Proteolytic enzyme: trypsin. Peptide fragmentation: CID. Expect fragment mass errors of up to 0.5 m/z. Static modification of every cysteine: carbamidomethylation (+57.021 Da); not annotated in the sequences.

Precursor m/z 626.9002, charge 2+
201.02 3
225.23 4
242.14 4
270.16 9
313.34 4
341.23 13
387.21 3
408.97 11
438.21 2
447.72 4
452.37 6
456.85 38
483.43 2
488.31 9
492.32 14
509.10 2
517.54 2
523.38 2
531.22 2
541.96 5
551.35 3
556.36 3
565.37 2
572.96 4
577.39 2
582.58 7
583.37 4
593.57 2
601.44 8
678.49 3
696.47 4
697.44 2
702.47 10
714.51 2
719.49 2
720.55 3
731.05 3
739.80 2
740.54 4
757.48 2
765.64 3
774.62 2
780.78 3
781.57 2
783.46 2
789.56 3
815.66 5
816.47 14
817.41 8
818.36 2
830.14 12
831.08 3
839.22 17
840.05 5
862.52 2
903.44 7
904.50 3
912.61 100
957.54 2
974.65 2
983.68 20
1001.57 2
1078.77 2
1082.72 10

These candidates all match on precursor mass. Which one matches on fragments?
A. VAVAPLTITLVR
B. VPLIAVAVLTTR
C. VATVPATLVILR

VAVAPLTITLVR, labeled A. The number of matched b and y ions is 18 for A, 4 for B and 5 for C.

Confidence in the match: confident
Annotation: 387.21 (y3); 488.31 (y4); 601.44 (y5); 702.47 (y6); 815.66 (y7); 912.61 (y8); 456.85 (y8++); 983.68 (y9); 492.32 (y9++); 1082.72 (y10); 541.96 (y10++); 577.39 (y11++); 270.16 (b3); 341.23 (b4); 551.35 (b6); 765.64 (b8); 1078.77 (b11); 242.14 (a3); 313.34 (a4)